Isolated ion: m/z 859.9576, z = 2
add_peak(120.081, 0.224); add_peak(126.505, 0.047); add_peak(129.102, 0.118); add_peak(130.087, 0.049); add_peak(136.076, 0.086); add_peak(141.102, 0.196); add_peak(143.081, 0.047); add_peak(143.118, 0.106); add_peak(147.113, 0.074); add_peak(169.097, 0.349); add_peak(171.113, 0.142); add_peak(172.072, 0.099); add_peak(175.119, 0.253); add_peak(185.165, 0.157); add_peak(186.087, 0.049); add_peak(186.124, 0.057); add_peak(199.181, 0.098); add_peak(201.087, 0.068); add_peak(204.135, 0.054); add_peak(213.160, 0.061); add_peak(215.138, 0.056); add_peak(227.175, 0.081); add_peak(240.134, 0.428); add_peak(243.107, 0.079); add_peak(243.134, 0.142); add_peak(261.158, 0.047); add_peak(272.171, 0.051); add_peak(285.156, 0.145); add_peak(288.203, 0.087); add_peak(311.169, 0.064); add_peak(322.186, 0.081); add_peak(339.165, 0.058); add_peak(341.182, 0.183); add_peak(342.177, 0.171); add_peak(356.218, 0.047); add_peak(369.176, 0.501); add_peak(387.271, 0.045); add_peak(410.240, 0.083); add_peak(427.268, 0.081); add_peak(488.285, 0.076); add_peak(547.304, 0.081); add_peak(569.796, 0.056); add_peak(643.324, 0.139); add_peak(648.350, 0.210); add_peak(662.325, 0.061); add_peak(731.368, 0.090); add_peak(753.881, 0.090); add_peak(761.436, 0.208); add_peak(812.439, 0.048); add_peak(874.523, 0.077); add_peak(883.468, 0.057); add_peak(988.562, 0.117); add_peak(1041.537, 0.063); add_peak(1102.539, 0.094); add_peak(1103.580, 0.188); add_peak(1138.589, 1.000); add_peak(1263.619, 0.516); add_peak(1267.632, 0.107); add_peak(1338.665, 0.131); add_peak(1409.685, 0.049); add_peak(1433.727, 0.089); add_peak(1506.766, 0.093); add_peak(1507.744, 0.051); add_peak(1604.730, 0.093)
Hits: {"LVPAAEPGTAFTLEFR": "99%"}
Elemental formula: C80H123N19O23 | Monoisotopic mass: 1717.9039 Da | Precursor error: -1.9 ppm | Matched intensity: 40% | Bond coverage: 10 of 15 | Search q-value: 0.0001 | Measured neutral mass: 1717.901 Da | Stretches of unproven order: L1-V2, G8-T9, F11-E14
Peaks accounted for:
mz,ion
120.081,imm. F
175.119,y1
185.165,a2
213.160,b2
240.134,internal-PAA
322.186,y2
369.176,internal-PAAE
569.796,y10++
753.881,y14++
812.439,y6
883.468,y7
1041.537,y9
1138.589,y10
1267.632,y11
1338.665,y12
1409.685,y13
1506.766,y14

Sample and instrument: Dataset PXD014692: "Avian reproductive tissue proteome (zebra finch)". The material is from Taeniopygia guttata. The sample: run type: fraction series; extract: RIPA buffer protein extract, SDS-PAGE in-gel tryptic digest. Peptides were produced with trypsin as the protease. Instrument: Q Exactive, HCD.